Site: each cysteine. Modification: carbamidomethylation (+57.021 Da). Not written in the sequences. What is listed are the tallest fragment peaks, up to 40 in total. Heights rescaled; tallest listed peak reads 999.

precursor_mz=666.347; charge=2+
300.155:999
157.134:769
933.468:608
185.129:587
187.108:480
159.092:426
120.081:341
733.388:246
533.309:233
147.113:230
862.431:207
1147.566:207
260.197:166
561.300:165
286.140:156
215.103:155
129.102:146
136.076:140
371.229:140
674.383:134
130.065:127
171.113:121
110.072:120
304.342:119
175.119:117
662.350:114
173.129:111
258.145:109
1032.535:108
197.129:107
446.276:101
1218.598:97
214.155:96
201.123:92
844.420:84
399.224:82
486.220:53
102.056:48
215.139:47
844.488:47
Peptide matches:
- LADVAEAESWLK	99%
Modifications: none
Theoretical neutral mass: 1330.6769 Da
Cleavages seen: 11 of 11
Measured neutral mass: 1330.679 Da
Peptide ends: one end was not made by the enzyme
Matched peaks:
300.155:999 <b3>
157.134:769 <a2>
933.468:608 <y8>
185.129:587 <b2>
187.108:480 <internal DV-CO>
159.092:426 <immonium W>
120.081:341 <n/a>
733.388:246 <y6>
533.309:233 <y4>
147.113:230 <y1>
862.431:207 <y7>
1147.566:207 <y10>
260.197:166 <y2>
561.300:165 <n/a>
286.140:156 <internal ADV>
215.103:155 <internal DV>
129.102:146 <y1-H2O>
136.076:140 <n/a>
371.229:140 <a4>
674.383:134 <n/a>
130.065:127 <n/a>
171.113:121 <internal VA>
110.072:120 <n/a>
304.342:119 <n/a>
175.119:117 <n/a>
662.350:114 <y5>
173.129:111 <n/a>
258.145:109 <n/a>
1032.535:108 <y9>
197.129:107 <n/a>
446.276:101 <y3>
1218.598:97 <y11>
214.155:96 <n/a>
201.123:92 <n/a>
844.420:84 <y7-H2O>
399.224:82 <b4>
486.220:53 <n/a>
102.056:48 <immonium E>
215.139:47 <n/a>
844.488:47 <n/a>

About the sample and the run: The peptides come from proteins digested with trypsin. Spectra from Q Exactive.